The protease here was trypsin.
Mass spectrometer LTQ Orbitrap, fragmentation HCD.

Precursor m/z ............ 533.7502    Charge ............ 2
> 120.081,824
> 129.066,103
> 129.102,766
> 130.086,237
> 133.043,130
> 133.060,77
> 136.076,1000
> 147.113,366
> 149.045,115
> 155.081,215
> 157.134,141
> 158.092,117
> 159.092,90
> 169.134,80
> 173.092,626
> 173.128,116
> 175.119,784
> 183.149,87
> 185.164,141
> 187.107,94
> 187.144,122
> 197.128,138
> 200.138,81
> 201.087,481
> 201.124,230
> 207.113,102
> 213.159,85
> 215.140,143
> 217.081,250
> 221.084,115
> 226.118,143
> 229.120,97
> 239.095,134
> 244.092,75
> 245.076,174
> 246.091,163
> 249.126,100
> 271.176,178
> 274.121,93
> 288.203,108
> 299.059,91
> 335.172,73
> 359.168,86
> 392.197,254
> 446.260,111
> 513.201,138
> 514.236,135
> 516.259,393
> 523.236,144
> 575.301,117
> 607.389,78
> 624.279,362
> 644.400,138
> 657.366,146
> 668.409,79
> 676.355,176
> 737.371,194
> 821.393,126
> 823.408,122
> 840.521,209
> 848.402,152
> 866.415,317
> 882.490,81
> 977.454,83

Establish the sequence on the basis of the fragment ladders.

Precursor m/z 533.7502 at 2+ works out to 1065.486 Da neutral mass.

y ladder (C-terminus first), start = water + proton (19.018):
y1 147.113: +128.095 = K
y3 335.172: +188.059 = a mass that would fit G + M
y4 392.197: +57.025 = G
y5 523.236: +131.039 = M
y6 624.279: +101.043 = T
y7 737.371: +113.092 = L/I
y8 866.415: +129.044 = E
From the last y ion to the intact peptide (MH+): 200.08 = a mass that would fit A + E

Combined: {200.08}ELTMG{188.059}K. These steps give only the mass of each gap. Read L as L or I.

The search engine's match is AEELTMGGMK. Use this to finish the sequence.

AE accounts for the 200.08 gap (calc. 200.080).
GM accounts for the 188.059 gap (calc. 188.062).
Whole peptide: calculated 1065.483 Da, measured 1065.486.

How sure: very strong
Peak identities: [(129.102, "y1-18"), (130.086, "y1-17"), (147.113, "y1"), (173.092, "a2"), (201.087, "b2"), (246.091, "internal MGG"), (335.172, "y3"), (392.197, "y4"), (523.236, "y5"), (624.279, "y6"), (737.371, "y7"), (848.402, "y8-18"), (866.415, "y8"), (977.454, "y9-18")]